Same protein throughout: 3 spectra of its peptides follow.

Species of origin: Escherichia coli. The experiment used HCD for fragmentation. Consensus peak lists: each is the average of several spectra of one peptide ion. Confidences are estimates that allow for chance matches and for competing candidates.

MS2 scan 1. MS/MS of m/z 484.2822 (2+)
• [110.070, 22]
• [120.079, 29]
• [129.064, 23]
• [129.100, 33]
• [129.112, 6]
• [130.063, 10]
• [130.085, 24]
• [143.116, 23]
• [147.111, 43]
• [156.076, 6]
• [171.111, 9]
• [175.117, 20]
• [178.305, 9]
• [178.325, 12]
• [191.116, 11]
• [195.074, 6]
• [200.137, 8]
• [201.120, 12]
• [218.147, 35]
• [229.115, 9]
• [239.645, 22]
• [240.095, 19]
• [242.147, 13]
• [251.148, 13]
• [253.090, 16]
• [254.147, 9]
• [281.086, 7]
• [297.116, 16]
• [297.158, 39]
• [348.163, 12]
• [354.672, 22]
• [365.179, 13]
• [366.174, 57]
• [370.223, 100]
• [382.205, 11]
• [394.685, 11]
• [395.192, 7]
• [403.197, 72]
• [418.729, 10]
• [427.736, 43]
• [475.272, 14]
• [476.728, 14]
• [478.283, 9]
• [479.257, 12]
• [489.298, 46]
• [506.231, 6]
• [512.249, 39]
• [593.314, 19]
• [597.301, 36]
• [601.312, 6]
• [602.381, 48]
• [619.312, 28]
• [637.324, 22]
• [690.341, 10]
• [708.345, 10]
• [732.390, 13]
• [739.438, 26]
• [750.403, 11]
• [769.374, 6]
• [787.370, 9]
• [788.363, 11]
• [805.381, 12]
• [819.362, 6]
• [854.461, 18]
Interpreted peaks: 110.07 imm(H), 129.10 y1-18, 130.09 y1-17, 143.12 internal LG-28, 147.11 y1, 171.11 internal LG, 200.14 y2-18, 201.12 a2, 218.15 y2, 229.12 b2, 251.15 internal HL, 253.09 internal DH, 348.16 b3-18, 366.17 b3, 370.22 y7^2, 418.73 y8-18^2, 427.74 y8^2, 475.27 precursor-18^2, 479.26 b4, 489.30 y5, 602.38 y6, 619.31 b6-18, 637.32 b6, 732.39 b7-18, 739.44 y7, 750.40 b7, 854.46 y8
First choice: IDHLGTIAK
Confidence: 0.99

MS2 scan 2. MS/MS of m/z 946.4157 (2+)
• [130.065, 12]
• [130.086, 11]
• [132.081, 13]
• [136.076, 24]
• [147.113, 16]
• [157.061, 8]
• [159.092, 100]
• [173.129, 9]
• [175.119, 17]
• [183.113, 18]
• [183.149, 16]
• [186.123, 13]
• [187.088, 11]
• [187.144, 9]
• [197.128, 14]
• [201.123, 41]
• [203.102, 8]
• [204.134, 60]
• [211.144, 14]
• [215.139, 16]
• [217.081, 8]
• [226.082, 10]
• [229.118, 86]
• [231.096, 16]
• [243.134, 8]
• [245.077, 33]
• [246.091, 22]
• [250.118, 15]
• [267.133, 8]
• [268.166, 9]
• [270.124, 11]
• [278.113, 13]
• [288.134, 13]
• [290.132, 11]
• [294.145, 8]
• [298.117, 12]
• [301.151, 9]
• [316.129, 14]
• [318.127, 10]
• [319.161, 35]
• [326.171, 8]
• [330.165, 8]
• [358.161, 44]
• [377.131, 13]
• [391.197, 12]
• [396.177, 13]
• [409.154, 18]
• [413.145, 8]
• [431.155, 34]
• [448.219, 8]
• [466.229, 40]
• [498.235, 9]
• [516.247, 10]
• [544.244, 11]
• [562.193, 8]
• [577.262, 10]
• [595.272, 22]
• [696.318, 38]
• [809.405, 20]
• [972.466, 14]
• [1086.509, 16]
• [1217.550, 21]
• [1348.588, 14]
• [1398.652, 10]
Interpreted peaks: 130.09 y1-17, 136.08 imm(Y), 147.11 y1, 159.09 imm(W), 186.12 y2-18, 187.14 internal LT-28, 197.13 internal LT-18, 201.12 a2, 203.10 internal TE-28, 204.13 y2, 215.14 internal LT, 217.08 internal DE-28, 229.12 b2, 231.10 internal TE, 245.08 internal DE, 246.09 internal MN, 250.12 internal NY-28, 278.11 internal NY, 288.13 internal EW-28, 290.13 internal WM-28, 298.12 internal EW-18, 301.15 y3-18, 316.13 internal EW, 318.13 internal WM, 319.16 y3, 330.17 a3, 358.16 b3, 377.13 internal MMN, 391.20 internal NYL, 409.15 internal MNY, 413.15 internal DEW-18, 431.16 internal DEW, 448.22 y4-18, 466.23 y4, 516.25 a4, 544.24 b4, 562.19 internal DEWM, 577.26 y5-18, 595.27 y5, 696.32 y6, 809.41 y7, 972.47 y8, 1086.51 y9, 1217.55 y10, 1348.59 y11
First choice: IDEWMMNYLTEFDGK
Confidence: 0.99

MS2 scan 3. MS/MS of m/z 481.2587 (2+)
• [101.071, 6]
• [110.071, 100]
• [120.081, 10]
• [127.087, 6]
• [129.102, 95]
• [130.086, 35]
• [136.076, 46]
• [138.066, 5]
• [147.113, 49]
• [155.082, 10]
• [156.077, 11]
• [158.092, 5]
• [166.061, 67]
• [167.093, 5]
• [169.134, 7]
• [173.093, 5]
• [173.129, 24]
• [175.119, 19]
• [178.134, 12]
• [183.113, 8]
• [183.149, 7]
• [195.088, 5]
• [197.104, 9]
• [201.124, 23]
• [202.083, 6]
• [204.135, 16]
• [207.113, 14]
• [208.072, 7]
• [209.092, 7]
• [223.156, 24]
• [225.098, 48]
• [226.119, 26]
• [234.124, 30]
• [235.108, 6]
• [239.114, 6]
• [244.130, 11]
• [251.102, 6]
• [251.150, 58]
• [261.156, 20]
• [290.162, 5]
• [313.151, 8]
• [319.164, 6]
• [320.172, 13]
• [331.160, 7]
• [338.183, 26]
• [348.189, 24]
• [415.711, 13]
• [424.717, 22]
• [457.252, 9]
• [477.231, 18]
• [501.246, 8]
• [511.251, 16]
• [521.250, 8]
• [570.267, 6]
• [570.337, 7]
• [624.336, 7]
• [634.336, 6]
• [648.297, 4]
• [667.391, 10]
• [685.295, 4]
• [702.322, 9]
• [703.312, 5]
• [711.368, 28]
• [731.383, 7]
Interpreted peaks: 110.07 imm(H), 129.10 y1-18, 130.09 y1-17, 136.08 imm(Y), 147.11 y1, 173.13 internal SL-28, 183.11 internal SL-18, 197.10 internal HS-28, 201.12 internal SL, 202.08 internal SN, 223.16 a2, 225.10 internal HS, 244.13 y2-17, 251.10 internal YS, 251.15 b2, 261.16 y2, 320.17 b3-18, 331.16 y3-17, 338.18 b3, 348.19 y3, 415.71 y7-18^2, 424.72 y7^2, 501.25 internal HSLY, 511.25 y4, 624.34 y5, 711.37 y6
First choice: IHSLYSNK
Confidence: 0.99

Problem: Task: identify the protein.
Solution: Chaperone protein HtpG (htpG, P0A6Z3).

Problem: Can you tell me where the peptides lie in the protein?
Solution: IHSLYSNK (21-28), IDHLGTIAK (91-99), IDEWMMNYLTEFDGK (464-478).

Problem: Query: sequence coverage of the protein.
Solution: 32 out of 624 residues (5%).